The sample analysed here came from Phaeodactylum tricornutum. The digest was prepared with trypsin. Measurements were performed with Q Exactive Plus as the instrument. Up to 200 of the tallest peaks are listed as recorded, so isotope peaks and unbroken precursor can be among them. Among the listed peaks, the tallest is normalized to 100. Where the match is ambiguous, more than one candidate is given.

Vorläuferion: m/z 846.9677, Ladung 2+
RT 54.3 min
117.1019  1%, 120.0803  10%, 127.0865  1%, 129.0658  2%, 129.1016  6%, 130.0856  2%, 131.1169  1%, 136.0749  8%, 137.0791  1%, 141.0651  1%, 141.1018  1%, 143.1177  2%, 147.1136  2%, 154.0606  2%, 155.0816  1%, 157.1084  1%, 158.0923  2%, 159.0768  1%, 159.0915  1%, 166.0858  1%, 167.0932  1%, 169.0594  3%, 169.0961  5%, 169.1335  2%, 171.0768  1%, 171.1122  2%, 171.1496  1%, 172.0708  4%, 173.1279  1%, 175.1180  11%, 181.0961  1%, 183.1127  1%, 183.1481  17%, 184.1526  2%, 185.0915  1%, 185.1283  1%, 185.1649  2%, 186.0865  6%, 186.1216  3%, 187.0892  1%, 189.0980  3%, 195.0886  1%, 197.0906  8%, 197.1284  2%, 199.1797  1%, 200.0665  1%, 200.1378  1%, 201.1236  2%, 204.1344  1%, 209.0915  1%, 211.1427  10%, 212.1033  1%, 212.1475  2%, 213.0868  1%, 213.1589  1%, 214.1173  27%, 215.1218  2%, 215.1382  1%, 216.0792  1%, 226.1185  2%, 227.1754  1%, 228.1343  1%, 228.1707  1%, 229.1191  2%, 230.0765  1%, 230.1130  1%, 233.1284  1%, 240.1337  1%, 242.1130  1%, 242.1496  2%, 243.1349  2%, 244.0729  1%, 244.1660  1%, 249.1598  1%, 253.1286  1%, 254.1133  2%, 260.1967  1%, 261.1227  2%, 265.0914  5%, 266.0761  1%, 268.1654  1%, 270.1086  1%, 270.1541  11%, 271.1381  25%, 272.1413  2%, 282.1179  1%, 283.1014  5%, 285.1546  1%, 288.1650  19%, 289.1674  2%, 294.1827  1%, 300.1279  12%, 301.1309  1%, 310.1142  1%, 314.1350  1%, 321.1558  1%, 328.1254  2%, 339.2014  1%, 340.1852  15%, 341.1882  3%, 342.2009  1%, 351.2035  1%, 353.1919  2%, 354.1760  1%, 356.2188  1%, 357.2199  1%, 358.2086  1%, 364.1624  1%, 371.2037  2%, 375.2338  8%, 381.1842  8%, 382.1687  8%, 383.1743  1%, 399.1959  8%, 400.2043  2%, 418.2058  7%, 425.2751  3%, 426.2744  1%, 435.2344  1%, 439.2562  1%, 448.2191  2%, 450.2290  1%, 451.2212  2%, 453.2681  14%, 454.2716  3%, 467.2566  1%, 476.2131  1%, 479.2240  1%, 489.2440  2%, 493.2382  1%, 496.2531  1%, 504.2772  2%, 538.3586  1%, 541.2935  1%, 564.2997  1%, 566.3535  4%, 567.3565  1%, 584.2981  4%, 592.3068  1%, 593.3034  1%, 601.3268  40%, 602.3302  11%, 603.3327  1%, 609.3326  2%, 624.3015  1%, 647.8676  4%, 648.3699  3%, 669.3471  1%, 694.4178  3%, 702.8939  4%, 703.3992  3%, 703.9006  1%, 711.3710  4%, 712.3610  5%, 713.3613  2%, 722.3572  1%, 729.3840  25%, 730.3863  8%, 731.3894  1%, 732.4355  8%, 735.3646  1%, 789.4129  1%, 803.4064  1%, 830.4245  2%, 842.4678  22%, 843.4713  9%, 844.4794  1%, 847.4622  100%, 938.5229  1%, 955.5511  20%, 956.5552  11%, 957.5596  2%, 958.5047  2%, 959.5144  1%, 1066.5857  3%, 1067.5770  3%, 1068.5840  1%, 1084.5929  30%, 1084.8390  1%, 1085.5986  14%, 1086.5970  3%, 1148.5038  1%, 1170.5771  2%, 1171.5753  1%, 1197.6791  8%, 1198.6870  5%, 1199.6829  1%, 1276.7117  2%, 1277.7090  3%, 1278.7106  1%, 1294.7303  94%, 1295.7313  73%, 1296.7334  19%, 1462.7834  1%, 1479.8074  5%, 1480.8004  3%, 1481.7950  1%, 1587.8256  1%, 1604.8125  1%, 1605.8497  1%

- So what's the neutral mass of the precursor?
  1691.921 Da. Working: subtract the proton mass 1.00728 from the m/z, then multiply by 2.

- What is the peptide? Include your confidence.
  VNGQPIELIQPESLR
Assignment confidence: 0.99
Alternatives: none

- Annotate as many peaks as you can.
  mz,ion
1294.73,y11+
1295.73,y11+ iso1
601.33,y5+
1084.59,y9+
214.12,b2+
729.38,y6+
271.14,b3+
842.47,y7+
955.55,y8+
1296.73,y11+ iso2
183.15,int(PI-CO)
340.19,int(PIE)
1085.60,y9+ iso1
453.27,int(PIEL)
300.13,int(NGQ)
175.12,y1+
956.56,y8+ iso1
602.33,y5+ iso1
211.14,int(PI)
843.47,y7+ iso1
1197.68,y10+
730.39,y6+ iso1
197.09,b2-NH3+
375.23,y3+
399.20,b4+
382.17,b4-NH3+
381.18,b4-H2O+
186.09,int(GQ)
1479.81,y13+
712.36,y6-NH3+
1198.69,y10+ iso1
584.30,y5-NH3+
711.37,y6-H2O+
647.87,y11++
566.35,int(PIELI)
172.07,int(NG)
702.89,y12-H2O++
1480.80,y13+ iso1
186.12,a2+
1086.60,y9+ iso2
1066.59,y9-H2O+
703.40,y12-H2O++ iso1
454.27,int(PIEL) iso1
1277.71,y11-NH3+
341.19,int(PIE) iso1
648.37,y11++ iso1
371.20,a4+
201.12,int(SL)
215.12,b2+ iso1
272.14,b3+ iso1
713.36,y6-NH3+ iso1
158.09,y1-NH3+
184.15,int(PI-CO) iso1
1276.71,y11-H2O+
242.15,int(IQ)
226.12,int(QP)
609.33,b6+
957.56,y8+ iso2
254.11,b3-NH3+
212.15,int(PI) iso1
504.28,y4+
253.13,b3-H2O+
339.20,int(QPI)
567.36,int(PIELI) iso1
227.18,int(LI)
356.22,int(IEL)
603.33,y5+ iso2
844.48,y7+ iso2
592.31,b6-NH3+
496.25,b5+
357.22,y3-H2O+
314.14,int(PES)
173.13,int(SL-CO)
157.11,y1-H2O+
301.13,int(NGQ) iso1
479.22,b5-NH3+
731.39,y6+ iso2
703.90,y12-H2O++ iso2
938.52,y8-NH3+
187.09,int(GQ) iso1
383.17,b4-NH3+ iso1
358.21,y3-NH3+
1199.68,y10+ iso2
199.18,int(LI-CO)
1462.78,y13-NH3+
1278.71,y11-NH3+ iso1
183.11,int(SL-H2O)
1481.80,y13+ iso2

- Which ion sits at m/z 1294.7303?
  m/z 1294.7303 represents y11+, namely the last 11 residues (PIELIQPESLR), charge 1+.

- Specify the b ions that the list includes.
  b2, b3, b4, b5 and b6.

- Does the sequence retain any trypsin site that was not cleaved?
  No, none.

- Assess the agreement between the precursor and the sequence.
  The deviation from the calculated m/z of 846.9676 is +0.1 ppm.